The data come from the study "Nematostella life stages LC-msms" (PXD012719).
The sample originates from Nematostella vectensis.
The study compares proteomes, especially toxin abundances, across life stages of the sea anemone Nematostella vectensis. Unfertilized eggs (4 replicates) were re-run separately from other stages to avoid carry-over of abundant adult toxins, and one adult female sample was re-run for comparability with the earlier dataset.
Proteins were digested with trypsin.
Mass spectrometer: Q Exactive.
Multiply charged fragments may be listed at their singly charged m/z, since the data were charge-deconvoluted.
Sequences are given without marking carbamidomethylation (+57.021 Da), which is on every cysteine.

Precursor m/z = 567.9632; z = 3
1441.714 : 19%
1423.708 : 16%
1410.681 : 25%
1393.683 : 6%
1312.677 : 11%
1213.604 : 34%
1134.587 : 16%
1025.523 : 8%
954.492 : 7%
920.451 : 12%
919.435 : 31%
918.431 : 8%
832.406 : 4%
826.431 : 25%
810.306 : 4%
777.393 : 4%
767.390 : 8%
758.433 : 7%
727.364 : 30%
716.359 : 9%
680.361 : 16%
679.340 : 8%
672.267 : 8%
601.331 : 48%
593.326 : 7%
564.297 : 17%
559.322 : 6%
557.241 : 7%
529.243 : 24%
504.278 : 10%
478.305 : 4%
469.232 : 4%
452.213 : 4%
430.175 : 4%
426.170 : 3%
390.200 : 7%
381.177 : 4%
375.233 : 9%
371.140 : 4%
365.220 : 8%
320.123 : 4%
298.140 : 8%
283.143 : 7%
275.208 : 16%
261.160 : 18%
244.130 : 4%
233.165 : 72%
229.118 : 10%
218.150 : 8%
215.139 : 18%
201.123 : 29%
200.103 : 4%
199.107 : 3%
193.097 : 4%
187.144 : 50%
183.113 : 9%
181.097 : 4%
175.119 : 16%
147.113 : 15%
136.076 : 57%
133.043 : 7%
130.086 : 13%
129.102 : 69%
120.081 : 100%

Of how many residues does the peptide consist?
A total of 15 residues.

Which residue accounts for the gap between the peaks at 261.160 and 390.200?
The interval measures 129.040 and matches glutamate (E), residue mass 129.043.

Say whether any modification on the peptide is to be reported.
None to report.

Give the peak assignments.
imm(F) = 120.08, a2 = 233.17, y1-H2O = 129.10, imm(Y) = 136.08, y11 = 1213.60, y6 = 727.36, int(EV-CO) = 201.12, y7 = 826.43, y13 = 1441.71, b2 = 261.16, y5 = 564.30, y13-H2O = 1423.71, y2 = 275.21, y1 = 147.11, y1-NH3 = 130.09, y12 = 1312.68, int(EV) = 229.12, y9 = 1025.52, b3 = 390.20, y8 = 954.49, int(DK) = 244.13, y8-NH3++ = 469.23, int(AQ) = 200.10

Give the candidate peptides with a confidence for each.
FIEVSTAQVYSSDKK, confident, 99%